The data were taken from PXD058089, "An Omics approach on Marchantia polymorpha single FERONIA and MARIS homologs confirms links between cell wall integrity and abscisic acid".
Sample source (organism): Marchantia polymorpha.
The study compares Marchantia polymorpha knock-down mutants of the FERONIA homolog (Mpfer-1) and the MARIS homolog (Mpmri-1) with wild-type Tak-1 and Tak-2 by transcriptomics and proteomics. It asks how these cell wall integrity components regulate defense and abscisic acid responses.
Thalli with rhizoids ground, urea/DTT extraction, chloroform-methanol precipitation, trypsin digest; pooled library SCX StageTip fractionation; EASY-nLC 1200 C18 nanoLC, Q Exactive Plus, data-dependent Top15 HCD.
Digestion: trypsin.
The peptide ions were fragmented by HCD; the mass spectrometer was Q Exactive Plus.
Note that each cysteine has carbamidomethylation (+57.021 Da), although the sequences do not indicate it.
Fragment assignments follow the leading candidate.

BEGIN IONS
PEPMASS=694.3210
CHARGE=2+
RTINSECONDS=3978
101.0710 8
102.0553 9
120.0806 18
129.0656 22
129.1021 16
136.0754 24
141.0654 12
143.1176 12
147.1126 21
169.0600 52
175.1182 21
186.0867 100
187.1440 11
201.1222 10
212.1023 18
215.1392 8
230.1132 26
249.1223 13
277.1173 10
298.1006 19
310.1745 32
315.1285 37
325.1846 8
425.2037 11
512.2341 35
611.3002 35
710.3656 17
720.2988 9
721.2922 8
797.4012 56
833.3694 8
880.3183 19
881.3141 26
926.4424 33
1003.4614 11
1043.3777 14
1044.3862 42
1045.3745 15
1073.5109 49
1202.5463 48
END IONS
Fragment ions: y1 +K at 147.1126, y2 +Y at 310.1745, y3 +D at 425.2037, y4 +S at 512.2341, y5 +V at 611.3002, y6 +V at 710.3656, y7 +S at 797.4012, y8 +E at 926.4424, y9 +F at 1073.5109, y10 +E at 1202.5463, b2 +GQ at 186.0867, b3 +E at 315.1285, y1-H2O at 129.1021, b2-NH3 at 169.0600, b3-NH3 at 298.1006, internal-EF-CO at 249.1223, internal-EF at 277.1173, Q immonium at 101.0710, E immonium at 102.0553, F immonium at 120.0806, Y immonium at 136.0754
Possible peptides:
* GQEFESVVSDYK - 99%
Modifications: none
Chemical formula: C61H90N14O23
Error: -2.1 ppm
Intensity explained: 68%
Cleavages seen: 10 of 11
Residues the ladder does not order: G1-Q2